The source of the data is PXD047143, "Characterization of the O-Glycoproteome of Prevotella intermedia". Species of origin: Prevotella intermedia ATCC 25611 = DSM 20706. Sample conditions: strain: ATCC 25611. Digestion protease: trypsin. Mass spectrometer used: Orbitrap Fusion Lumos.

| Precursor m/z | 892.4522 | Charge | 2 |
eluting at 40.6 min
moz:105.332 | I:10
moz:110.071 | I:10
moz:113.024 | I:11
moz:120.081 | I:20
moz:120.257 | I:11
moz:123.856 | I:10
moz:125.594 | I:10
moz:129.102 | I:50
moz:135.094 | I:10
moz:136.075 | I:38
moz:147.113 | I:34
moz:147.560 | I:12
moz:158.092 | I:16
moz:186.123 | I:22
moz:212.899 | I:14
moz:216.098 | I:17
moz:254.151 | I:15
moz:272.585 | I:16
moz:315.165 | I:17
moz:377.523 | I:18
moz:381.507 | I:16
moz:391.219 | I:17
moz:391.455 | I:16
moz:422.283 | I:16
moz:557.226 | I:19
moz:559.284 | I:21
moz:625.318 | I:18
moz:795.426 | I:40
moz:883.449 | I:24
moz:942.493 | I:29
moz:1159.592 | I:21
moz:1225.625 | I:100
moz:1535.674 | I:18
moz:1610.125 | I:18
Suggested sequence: GKGTTNPWFGLYATE[Methyl]K, 40%
Measured neutral mass: 1782.890 Da
Fragment assignments: 1225.625: y10; 129.102: y1-H2O; 795.426: y7; 136.075: imm Y; 147.113: y1; 942.493: y8; 883.449: precursor-H2O(2+); 186.123: b2; 559.284: b6; 1159.592: b11; 120.081: imm F; 625.318: y5; 216.098: int. TN; 391.219: y3